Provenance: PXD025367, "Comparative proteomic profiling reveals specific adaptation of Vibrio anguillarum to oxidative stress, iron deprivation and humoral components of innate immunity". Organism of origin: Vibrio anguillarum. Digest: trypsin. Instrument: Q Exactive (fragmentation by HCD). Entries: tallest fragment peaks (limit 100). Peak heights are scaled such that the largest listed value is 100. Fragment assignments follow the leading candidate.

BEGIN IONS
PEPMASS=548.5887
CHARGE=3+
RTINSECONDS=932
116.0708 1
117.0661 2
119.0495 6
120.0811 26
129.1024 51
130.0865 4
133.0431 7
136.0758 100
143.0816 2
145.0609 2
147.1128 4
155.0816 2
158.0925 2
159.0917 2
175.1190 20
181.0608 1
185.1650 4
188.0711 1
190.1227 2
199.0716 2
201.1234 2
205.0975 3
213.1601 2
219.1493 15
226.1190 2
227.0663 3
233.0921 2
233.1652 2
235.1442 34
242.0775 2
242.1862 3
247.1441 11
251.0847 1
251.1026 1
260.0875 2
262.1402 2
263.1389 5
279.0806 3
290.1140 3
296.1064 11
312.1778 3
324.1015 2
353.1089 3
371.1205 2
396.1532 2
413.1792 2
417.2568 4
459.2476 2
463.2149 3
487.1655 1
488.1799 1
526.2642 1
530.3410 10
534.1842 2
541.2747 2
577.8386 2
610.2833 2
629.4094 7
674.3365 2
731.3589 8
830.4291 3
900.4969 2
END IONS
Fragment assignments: y1 175.1190, y2 312.1778, y3 459.2476, y5 674.3365, y6 731.3589, y7 830.4291, b2 263.1389, y1-17 158.0925, a2 235.1442, int GS-28 117.0661, int GS 145.0609, int SY-18 233.0921, int DGS-18 242.0775, int SY 251.1026, int DGS 260.0875, immonium F 120.0811, immonium Y 136.0758
Proposed peptide: YVEDGSYVGSQFHR (99%)
Modifications: none
Calculated monoisotopic mass: 1642.7376 Da
Precursor mass error: +4.1 ppm
Intensity explained: 51%
Bonds covered: 7 of 13
Precursor neutral mass: 1642.744 Da